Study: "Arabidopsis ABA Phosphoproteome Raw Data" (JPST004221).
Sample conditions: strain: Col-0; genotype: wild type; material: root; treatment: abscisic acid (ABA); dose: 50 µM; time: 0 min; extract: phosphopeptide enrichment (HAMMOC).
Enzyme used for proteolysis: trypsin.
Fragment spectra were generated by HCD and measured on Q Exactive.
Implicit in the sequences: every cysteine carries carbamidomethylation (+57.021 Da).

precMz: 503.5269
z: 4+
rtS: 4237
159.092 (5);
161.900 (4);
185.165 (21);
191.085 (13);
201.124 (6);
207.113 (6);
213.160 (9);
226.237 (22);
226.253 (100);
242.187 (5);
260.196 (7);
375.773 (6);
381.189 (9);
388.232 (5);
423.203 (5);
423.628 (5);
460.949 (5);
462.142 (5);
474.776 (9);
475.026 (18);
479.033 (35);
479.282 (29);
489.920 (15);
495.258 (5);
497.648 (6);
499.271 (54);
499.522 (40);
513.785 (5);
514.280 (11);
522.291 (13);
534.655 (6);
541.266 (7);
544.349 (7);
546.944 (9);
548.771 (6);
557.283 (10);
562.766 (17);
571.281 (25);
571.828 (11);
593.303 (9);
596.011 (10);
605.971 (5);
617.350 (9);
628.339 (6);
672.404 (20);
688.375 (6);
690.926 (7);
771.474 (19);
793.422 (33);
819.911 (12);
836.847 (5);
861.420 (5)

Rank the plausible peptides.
{"KNS[+79.9663]LRVPEHVVQNGIIK": 0.99}

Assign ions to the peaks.
y2-18 242.187 | y2 260.196 | b9^3 381.189 | precursor-98^4 479.033 | precursor-98^4 M+1 479.282 | b12^3 489.920 | precursor-17^4 499.271 | precursor-17^4 M+1 499.522 | b9-98^2 522.291 | y14^3 534.655 | y5 544.349 | b14^3 546.944 | b9-17^2 562.766 | b9^2 571.281 | b10-98^2 571.828 | y11^2 617.350 | y16^3 628.339 | y6 672.404 | y7 771.474 | b14^2 819.911